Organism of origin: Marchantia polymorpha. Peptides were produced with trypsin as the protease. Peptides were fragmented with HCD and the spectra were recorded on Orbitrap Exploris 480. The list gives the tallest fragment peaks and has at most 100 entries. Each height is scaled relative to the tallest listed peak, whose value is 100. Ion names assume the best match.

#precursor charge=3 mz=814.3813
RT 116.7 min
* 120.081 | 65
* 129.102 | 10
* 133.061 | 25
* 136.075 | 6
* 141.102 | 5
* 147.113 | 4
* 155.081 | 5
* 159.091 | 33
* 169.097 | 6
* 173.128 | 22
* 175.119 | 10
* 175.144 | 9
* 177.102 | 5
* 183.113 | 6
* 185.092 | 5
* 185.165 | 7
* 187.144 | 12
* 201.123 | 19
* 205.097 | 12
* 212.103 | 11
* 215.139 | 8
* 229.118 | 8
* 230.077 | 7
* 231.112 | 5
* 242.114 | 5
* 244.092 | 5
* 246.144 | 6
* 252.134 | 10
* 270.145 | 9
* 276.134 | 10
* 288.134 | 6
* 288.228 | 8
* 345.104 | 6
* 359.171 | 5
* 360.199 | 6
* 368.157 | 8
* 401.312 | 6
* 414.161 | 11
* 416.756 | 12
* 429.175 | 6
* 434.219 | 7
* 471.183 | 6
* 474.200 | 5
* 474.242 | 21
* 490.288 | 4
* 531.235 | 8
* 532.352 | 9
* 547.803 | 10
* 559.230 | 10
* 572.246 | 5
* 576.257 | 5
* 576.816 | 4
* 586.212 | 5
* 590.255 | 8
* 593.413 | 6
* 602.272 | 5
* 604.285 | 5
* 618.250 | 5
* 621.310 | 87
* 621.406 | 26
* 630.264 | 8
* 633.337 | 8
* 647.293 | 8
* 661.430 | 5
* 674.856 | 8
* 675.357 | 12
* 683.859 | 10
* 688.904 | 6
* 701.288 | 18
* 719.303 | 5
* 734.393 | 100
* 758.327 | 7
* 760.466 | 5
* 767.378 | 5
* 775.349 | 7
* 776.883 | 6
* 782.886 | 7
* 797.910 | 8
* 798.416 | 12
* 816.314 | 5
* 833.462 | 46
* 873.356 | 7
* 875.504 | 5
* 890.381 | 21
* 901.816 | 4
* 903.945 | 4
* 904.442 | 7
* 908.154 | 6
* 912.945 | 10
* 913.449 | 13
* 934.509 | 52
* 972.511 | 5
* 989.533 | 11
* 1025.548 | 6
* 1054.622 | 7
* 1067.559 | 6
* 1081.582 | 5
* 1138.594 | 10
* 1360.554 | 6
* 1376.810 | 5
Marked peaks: 175.119 -> y1 +R; 360.199 -> y3 +NA; 474.242 -> y4 +N; 621.310 -> y5 +F; 734.393 -> y6 +I; 833.462 -> y7 +V; 934.509 -> y8 +T; 1081.582 -> y9 +F; 1138.594 -> y10 +G; 205.097 -> b2 +FG; 276.134 -> b3 +A; 576.257 -> b5 +WN; 647.293 -> b6 +A; 775.349 -> b7 +Q; 890.381 -> b8 +D; 1360.554 -> b14; 604.285 -> y5-NH3; 767.378 -> y15-H2O²⁺; 559.230 -> b5-NH3; 630.264 -> b6-NH3; 758.327 -> b7-NH3; 873.356 -> b8-NH3; 177.102 -> a2; 155.081 -> internal PG; 173.128 -> internal TV-CO; 183.113 -> internal TV-H2O; 201.123 -> internal TV; 230.077 -> internal GDG; 242.114 -> internal PGS; 244.092 -> internal QD; 414.161 -> internal PGSGD; 429.175 -> internal NAQD; 471.183 -> internal PGSGDG; 120.081 -> Imm-F; 159.091 -> Imm-W
Shortlist:
1. FGAWNAQDPGSGDGFTVIFNNAR 0.99
Modified residues: none
Monoisotopic mass: 2440.1196 Da
Precursor error: +1.0 ppm
Share of listed intensity explained: 56%
Bonds covered: 15 of 22
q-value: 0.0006